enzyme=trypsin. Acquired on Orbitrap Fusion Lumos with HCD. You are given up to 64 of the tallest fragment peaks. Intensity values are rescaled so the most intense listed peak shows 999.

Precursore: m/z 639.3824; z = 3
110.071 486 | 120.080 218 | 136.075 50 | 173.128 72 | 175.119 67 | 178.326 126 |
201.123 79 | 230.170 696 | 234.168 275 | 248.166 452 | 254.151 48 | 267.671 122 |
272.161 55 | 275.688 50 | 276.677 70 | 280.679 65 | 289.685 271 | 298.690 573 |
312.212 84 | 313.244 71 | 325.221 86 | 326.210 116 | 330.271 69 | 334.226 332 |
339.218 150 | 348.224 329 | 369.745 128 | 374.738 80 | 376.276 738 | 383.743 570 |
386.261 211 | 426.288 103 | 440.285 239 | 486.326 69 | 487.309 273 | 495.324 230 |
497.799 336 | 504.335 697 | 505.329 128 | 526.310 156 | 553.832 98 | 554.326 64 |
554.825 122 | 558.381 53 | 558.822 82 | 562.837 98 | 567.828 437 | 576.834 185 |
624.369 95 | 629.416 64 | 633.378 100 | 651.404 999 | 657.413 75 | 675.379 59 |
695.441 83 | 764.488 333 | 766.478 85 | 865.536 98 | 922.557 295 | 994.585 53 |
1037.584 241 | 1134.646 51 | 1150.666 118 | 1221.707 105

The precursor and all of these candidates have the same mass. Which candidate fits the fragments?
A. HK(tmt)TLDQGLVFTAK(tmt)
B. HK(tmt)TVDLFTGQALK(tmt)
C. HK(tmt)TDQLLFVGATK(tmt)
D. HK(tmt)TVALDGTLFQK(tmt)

HK(tmt)TVALDGTLFQK(tmt), listed as D. The number of matched b and y ions is 7 for A, 8 for B, 4 for C and 22 for D.

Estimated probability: 99%
Fragment matches: imm. H (110.071); imm. F (120.080); int(TV-CO) (173.128); int(TV) (201.123); tag ion (230.170); b2^2+ (248.166); int(TVA-H2O) (254.151); int(TVA) (272.161); b3-H2O^2+ (289.685); b3^2+ (298.690); b4-H2O^2+ (339.218); b4^2+ (348.224); b5-H2O^2+ (374.738); y1 (376.276); b5^2+ (383.743); b6^2+ (440.285); y2-H2O (486.326); y2-NH3 (487.309); b2 (495.324); b7^2+ (497.799); y2 (504.335); b8^2+ (526.310); int(K(tmt)TV) (558.381); b9-H2O^2+ (567.828); b9^2+ (576.834); b10-H2O^2+ (624.369); int(K(tmt)TVA) (629.416); b10^2+ (633.378); y3 (651.404); b4 (695.441); y4 (764.488); b5 (766.478); y5 (865.536); y6 (922.557); b7 (994.585); y7 (1037.584); b9-H2O (1134.646); y8 (1150.666); y9 (1221.707)